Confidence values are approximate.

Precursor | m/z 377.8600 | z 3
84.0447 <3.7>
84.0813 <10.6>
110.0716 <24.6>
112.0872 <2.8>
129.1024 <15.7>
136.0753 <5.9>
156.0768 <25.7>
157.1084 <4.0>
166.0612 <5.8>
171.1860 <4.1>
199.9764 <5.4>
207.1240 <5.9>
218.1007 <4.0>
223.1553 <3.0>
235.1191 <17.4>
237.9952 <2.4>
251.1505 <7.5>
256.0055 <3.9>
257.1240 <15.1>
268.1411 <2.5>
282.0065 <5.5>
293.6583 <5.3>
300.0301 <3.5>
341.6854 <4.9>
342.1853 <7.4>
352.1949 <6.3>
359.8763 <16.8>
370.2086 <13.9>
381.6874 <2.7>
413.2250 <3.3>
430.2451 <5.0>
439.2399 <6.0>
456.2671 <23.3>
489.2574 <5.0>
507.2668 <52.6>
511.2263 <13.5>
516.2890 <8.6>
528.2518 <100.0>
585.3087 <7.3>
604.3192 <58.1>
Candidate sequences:
  RQQDPHLTH | confident, 99%
PTMs: none; Molecular formula: C47H74N18O15; Matched intensity: 71%; Cleavages seen: 6 of 8; Source protein: Leukocyte receptor cluster member 1 (LENG1, Q96BZ8); Taxon: Homo sapiens; Precursor neutral mass: 1130.558 Da; Stretches of unproven order: R1-Q3
Fragment matches: 84.0447 = immonium Q-NH3, 110.0716 = immonium H, 112.0872 = immonium R-NH3, 156.0768 = y1, 207.1240 = internal PH-CO, 223.1553 = internal HL-CO, 235.1191 = internal PH, 251.1505 = internal HL, 257.1240 = y2, 268.1411 = b2-NH3, 293.6583 = y5-H2O²⁺, 352.1949 = y3-H2O, 370.2086 = y3, 381.6874 = b6²⁺, 413.2250 = b3, 489.2574 = y4-H2O, 507.2668 = y4, 511.2263 = b4-NH3, 528.2518 = b4, 604.3192 = y5

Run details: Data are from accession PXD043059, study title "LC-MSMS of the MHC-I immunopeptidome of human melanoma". This sample is of Homo sapiens origin. Sample details: extract: MHC class I immunoprecipitated peptides. Proteolytic digestion was not part of the sample preparation. The instrument was orbitrap.